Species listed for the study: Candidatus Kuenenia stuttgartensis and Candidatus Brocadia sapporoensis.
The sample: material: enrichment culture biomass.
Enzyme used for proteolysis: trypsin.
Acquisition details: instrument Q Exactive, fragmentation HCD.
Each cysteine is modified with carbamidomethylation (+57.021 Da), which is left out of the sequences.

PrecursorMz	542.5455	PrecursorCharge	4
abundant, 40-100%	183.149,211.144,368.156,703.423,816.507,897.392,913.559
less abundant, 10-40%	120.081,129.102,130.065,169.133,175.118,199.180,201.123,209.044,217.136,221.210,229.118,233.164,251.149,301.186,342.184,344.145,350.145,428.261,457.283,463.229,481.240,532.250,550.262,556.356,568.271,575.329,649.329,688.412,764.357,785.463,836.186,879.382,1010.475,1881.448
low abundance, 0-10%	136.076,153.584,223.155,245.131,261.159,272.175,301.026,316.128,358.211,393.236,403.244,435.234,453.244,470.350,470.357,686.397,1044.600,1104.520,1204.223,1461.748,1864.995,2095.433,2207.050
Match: ETHLSVDDLIMPLFVRPGK, almost certain, 99%
Mods: none | Formula: C98H159N25O28S | Calculated monoisotopic mass: 2166.1507 Da | Bond coverage: 12 of 18 | Measured neutral mass: 2166.153 Da
Ions assigned:
* 183.149 = internal PL-CO
* 703.423 = y6
* 913.559 = y8
* 816.507 = y7
* 897.392 = b8
* 211.144 = internal PL
* 368.156 = b3
* 217.136 = internal IM-CO
* 350.145 = b3-H2O
* 556.356 = y5
* 457.283 = y4
* 879.382 = b8-H2O
* 481.240 = b4
* 120.081 = imm F
* 1010.475 = b9
* 201.123 = internal LS
* 568.271 = b5
* 550.262 = b5-H2O
* 301.186 = y3
* 463.229 = b4-H2O
* 649.329 = b6-H2O
* 129.102 = y1-H2O
* 229.118 = internal DL
* 251.149 = internal HL
* 233.164 = internal LF-CO
* 764.357 = b7-H2O
* 344.145 = internal DDL
* 342.184 = internal IMP
* 261.159 = internal LF
* 453.244 = a4
* 358.211 = internal PLF
* 686.397 = y6-NH3
* 245.131 = internal IM
* 1044.600 = y9
* 403.244 = internal FVR
* 223.155 = internal HL-CO